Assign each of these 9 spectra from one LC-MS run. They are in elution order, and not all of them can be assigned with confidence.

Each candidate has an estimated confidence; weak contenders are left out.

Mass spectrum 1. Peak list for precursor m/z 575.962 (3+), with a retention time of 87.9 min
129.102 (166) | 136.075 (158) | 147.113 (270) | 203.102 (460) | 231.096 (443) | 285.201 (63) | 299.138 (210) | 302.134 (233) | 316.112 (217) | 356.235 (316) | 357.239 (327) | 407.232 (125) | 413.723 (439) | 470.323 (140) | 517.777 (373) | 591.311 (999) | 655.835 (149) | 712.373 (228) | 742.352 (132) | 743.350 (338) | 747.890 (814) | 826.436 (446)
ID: TEALEPFHPDRVASR selected as M+1 90%
Matched peaks:
129.102 (166) "none" | 136.075 (158) "none" | 147.113 (270) "none" | 203.102 (460) "a2" | 231.096 (443) "b2" | 285.201 (63) "none" | 299.138 (210) "none" | 302.134 (233) "b3" | 316.112 (217) "none" | 356.235 (316) "none" | 357.239 (327) "none" | 407.232 (125) "none" | 413.723 (439) "none" | 470.323 (140) "none" | 517.777 (373) "none" | 591.311 (999) "y10^2+" | 655.835 (149) "y11^2+" | 712.373 (228) "y12^2+" | 742.352 (132) "none" | 743.350 (338) "none" | 747.890 (814) "y13^2+" | 826.436 (446) "none"

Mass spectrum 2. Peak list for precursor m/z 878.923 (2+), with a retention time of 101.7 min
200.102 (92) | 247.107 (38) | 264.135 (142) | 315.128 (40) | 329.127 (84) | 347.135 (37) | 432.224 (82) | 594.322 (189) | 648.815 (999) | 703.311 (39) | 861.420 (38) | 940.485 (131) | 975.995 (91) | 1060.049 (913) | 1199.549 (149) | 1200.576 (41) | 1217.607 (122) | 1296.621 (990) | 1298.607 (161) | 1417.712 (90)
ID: AMGSLPPAAEKPQEQMA selected as M+1 90%
Matched peaks:
200.102 (92) "none" | 247.107 (38) "none" | 264.135 (142) "none" | 315.128 (40) "none" | 329.127 (84) "b4-H2O" | 347.135 (37) "b4" | 432.224 (82) "none" | 594.322 (189) "PPAAEK internal" | 648.815 (999) "y12^2+" | 703.311 (39) "y6" | 861.420 (38) "none" | 940.485 (131) "none" | 975.995 (91) "none" | 1060.049 (913) "none" | 1199.549 (149) "y11" | 1200.576 (41) "none" | 1217.607 (122) "none" | 1296.621 (990) "y12" | 1298.607 (161) "none" | 1417.712 (90) "none"

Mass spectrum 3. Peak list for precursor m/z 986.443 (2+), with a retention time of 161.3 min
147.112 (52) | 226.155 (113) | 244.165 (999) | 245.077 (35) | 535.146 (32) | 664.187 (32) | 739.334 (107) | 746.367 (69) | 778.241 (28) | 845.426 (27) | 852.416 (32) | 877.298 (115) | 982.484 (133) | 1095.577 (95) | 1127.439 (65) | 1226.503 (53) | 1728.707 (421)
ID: C[Pyro-carbamidomethyl]FEDENVIHVSNSVDPK 70%
Matched peaks:
147.112 (52) "y1" | 226.155 (113) "y2-H2O" | 244.165 (999) "y2" | 245.077 (35) "ED internal" | 535.146 (32) "b4" | 664.187 (32) "b5" | 739.334 (107) "none" | 746.367 (69) "y7" | 778.241 (28) "b6" | 845.426 (27) "y8" | 852.416 (32) "none" | 877.298 (115) "b7" | 982.484 (133) "y9" | 1095.577 (95) "y10" | 1127.439 (65) "b9" | 1226.503 (53) "b10" | 1728.707 (421) "b15"

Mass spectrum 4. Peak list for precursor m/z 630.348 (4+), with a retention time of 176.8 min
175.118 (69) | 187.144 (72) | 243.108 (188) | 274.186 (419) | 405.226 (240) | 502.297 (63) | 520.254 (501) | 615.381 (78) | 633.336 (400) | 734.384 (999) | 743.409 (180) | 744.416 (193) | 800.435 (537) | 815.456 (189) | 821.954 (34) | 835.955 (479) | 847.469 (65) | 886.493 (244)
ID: NQIGHLTLNRPAGLNALTLDMVR selected as M+1 90%
Matched peaks:
175.118 (69) "y1" | 187.144 (72) "none" | 243.108 (188) "b2" | 274.186 (419) "y2" | 405.226 (240) "y3" | 502.297 (63) "none" | 520.254 (501) "y4" | 615.381 (78) "none" | 633.336 (400) "y5" | 734.384 (999) "y6" | 743.409 (180) "b14^2+" | 744.416 (193) "none" | 800.435 (537) "b15^2+" | 815.456 (189) "none" | 821.954 (34) "none" | 835.955 (479) "b16^2+" | 847.469 (65) "y7" | 886.493 (244) "none"

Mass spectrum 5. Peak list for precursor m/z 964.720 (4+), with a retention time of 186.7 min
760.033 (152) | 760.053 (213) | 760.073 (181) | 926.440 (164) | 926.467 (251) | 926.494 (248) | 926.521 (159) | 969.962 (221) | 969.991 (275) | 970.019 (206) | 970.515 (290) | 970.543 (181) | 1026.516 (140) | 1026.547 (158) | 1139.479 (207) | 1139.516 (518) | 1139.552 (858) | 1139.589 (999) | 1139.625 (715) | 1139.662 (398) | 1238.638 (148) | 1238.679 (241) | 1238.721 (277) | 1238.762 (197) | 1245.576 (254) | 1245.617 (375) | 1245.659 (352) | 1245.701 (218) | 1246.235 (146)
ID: SMAANPIVFAC[Carbamidomethyl]SNPDPEISPELAHATRNDVIMATGR selected as M+3 55%
Matched peaks:
760.033 (152) "none" | 760.053 (213) "y21^3+" | 760.073 (181) "none" | 926.440 (164) "none" | 926.467 (251) "y17^2+" | 926.494 (248) "none" | 926.521 (159) "none" | 969.962 (221) "none" | 969.991 (275) "y18^2+" | 970.019 (206) "none" | 970.515 (290) "none" | 970.543 (181) "none" | 1026.516 (140) "none" | 1026.547 (158) "y19^2+" | 1139.479 (207) "none" | 1139.516 (518) "none" | 1139.552 (858) "none" | 1139.589 (999) "y21^2+" | 1139.625 (715) "none" | 1139.662 (398) "none" | 1238.638 (148) "none" | 1238.679 (241) "none" | 1238.721 (277) "none" | 1238.762 (197) "none" | 1245.576 (254) "none" | 1245.617 (375) "y23^2+" | 1245.659 (352) "none" | 1245.701 (218) "none" | 1246.235 (146) "none"

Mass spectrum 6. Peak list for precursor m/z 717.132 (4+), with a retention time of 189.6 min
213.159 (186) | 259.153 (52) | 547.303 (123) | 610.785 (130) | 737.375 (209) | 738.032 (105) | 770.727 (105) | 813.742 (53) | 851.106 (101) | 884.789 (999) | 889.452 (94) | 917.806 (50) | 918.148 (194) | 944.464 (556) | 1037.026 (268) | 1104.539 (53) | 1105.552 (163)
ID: IVTLEVHGKPWSTEQLATELDRWR selected as M+1 90%
Matched peaks:
213.159 (186) "b2" | 259.153 (52) "y3^2+" | 547.303 (123) "none" | 610.785 (130) "none" | 737.375 (209) "y18^3+" | 738.032 (105) "none" | 770.727 (105) "none" | 813.742 (53) "none" | 851.106 (101) "y21^3+" | 884.789 (999) "y22^3+" | 889.452 (94) "none" | 917.806 (50) "y23^3+" | 918.148 (194) "y23^3+ 13C" | 944.464 (556) "y15^2+" | 1037.026 (268) "y17^2+" | 1104.539 (53) "none" | 1105.552 (163) "y18^2+"

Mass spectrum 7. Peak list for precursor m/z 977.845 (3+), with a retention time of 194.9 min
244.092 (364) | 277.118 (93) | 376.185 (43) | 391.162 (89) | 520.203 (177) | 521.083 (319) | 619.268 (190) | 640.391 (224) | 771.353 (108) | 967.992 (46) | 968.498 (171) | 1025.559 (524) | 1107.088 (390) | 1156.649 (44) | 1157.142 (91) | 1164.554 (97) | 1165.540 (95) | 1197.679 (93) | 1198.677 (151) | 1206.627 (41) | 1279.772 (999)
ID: DQFEVVYPSVSAEAEPPVTVVDKVVAR selected as M+1 90%
Matched peaks:
244.092 (364) "b2" | 277.118 (93) "FE internal" | 376.185 (43) "FEV internal" | 391.162 (89) "b3" | 520.203 (177) "b4" | 521.083 (319) "none" | 619.268 (190) "b5" | 640.391 (224) "y12^2+" | 771.353 (108) "none" | 967.992 (46) "none" | 968.498 (171) "none" | 1025.559 (524) "y20^2+" | 1107.088 (390) "y21^2+" | 1156.649 (44) "none" | 1157.142 (91) "none" | 1164.554 (97) "b10" | 1165.540 (95) "none" | 1197.679 (93) "none" | 1198.677 (151) "none" | 1206.627 (41) "none" | 1279.772 (999) "y12"

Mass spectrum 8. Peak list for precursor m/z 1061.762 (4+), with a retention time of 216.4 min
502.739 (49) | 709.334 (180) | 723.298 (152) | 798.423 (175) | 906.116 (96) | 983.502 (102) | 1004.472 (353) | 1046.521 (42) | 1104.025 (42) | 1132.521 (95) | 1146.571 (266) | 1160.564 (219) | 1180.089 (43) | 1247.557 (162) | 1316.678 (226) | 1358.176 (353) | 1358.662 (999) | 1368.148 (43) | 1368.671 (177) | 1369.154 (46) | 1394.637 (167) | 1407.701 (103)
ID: VHKDTEPALAMLKQEGFNYQGYVDIFDAGPAIEC[Carbamidomethyl]DTAK selected as M+2 55%
Matched peaks:
502.739 (49) "y9^2+" | 709.334 (180) "none" | 723.298 (152) "y6" | 798.423 (175) "none" | 906.116 (96) "none" | 983.502 (102) "none" | 1004.472 (353) "y9" | 1046.521 (42) "none" | 1104.025 (42) "none" | 1132.521 (95) "y11" | 1146.571 (266) "none" | 1160.564 (219) "none" | 1180.089 (43) "none" | 1247.557 (162) "y12" | 1316.678 (226) "none" | 1358.176 (353) "none" | 1358.662 (999) "none" | 1368.148 (43) "b24^2+" | 1368.671 (177) "none" | 1369.154 (46) "none" | 1394.637 (167) "y13" | 1407.701 (103) "none"

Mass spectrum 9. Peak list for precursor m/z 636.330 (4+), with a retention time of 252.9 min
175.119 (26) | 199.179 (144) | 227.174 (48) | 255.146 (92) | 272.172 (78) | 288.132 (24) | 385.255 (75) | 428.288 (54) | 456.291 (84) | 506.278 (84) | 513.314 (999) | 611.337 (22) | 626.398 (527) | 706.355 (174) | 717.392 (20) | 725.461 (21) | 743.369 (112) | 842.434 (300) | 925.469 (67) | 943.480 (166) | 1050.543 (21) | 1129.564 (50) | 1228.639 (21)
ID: AASDRELVTWVDETDQVLGALPR selected as M+1 99%
Matched peaks:
175.119 (26) "y1" | 199.179 (144) "none" | 227.174 (48) "none" | 255.146 (92) "y2-NH3" | 272.172 (78) "y2" | 288.132 (24) "TW internal" | 385.255 (75) "y3" | 428.288 (54) "none" | 456.291 (84) "y4" | 506.278 (84) "none" | 513.314 (999) "y5" | 611.337 (22) "none" | 626.398 (527) "y6" | 706.355 (174) "none" | 717.392 (20) "none" | 725.461 (21) "y7" | 743.369 (112) "b7" | 842.434 (300) "b8" | 925.469 (67) "b9-H2O" | 943.480 (166) "b9" | 1050.543 (21) "none" | 1129.564 (50) "b10" | 1228.639 (21) "b11"

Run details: This one is from Pseudomonas putida KT2440. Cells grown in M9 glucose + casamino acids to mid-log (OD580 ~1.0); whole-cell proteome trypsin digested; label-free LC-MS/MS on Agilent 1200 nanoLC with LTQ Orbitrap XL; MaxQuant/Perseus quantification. Experimental condition: strain: PaW85 (KT2440 isogenic); material: whole cells; genotype: wild type; medium: M9 glucose + casamino acids; time: mid-log phase. Digestion: trypsin. The instrument used was LTQ Orbitrap XL.